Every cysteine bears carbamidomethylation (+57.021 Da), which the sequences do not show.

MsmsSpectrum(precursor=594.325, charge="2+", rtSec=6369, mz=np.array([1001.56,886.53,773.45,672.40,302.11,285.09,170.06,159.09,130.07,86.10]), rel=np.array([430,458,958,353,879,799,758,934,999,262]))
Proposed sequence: WDLTALELAR (good, 90%)
Calculated mass: 1186.6346 Da
Share of listed intensity explained: 63%
Backbone bonds with an ion: 4 of 9
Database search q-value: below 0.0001
Neutral mass: 1186.635 Da
Peak assignments:
86.10 imm(L/I)
159.09 imm(W)
302.11 b2
672.40 y6
773.45 y7
886.53 y8
1001.56 y9

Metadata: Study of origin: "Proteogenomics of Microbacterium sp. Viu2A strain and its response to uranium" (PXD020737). The sample is from Microbacterium sp. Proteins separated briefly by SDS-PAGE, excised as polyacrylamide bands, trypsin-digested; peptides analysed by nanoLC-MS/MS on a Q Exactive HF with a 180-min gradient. Conditions of this sample: strain: Viu2A. Proteolytic enzyme: trypsin. Tandem mass spectra were obtained on Q Exactive HF.